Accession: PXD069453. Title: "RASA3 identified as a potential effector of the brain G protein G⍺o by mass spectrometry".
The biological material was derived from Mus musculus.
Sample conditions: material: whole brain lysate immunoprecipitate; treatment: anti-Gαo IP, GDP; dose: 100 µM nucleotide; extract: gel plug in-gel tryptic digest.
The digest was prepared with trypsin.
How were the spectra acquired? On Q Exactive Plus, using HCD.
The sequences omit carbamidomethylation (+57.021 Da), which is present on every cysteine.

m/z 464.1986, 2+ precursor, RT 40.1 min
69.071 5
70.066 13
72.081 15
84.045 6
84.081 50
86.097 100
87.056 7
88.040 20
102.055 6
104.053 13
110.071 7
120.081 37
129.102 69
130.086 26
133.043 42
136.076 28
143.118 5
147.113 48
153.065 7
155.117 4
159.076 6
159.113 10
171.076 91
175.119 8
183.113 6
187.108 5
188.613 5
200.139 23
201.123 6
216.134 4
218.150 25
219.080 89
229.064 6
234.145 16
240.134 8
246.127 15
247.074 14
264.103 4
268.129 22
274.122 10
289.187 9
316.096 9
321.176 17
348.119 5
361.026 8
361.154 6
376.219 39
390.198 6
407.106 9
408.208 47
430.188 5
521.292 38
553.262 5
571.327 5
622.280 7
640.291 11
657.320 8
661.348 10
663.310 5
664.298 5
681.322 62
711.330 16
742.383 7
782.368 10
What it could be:
* DMCLSSSK - very high
Formula: C35H62N10O15S2 | Intensity explained: 59% | Cleavages seen: 6 of 7 | Protein match: Synaptic vesicle glycoprotein 2B (Sv2b, Q8BG39) | Residues: 139-146 | Precursor neutral mass: 926.383 Da | Order taken from the database: D1-M2
Fragment annotation: 86.097 -> imm. L/I, 219.080 -> a2, 129.102 -> y1-H2O, 681.322 -> y6, 84.081 -> imm. K-NH3, 147.113 -> y1, 408.208 -> y4, 133.043 -> imm. C(cam), 521.292 -> y5, 130.086 -> y1-NH3, 88.040 -> a1, 321.176 -> y3, 234.145 -> y2, 246.127 -> internal-CL-CO, 247.074 -> b2, 104.053 -> imm. M, 274.122 -> internal-CL, 407.106 -> b3, 201.123 -> internal-LS, 229.064 -> b2-H2O, 183.113 -> internal-LS-H2O, 361.154 -> internal-CLS, 390.198 -> y4-H2O, 663.310 -> y6-H2O, 664.298 -> y6-NH3, 216.134 -> y2-H2O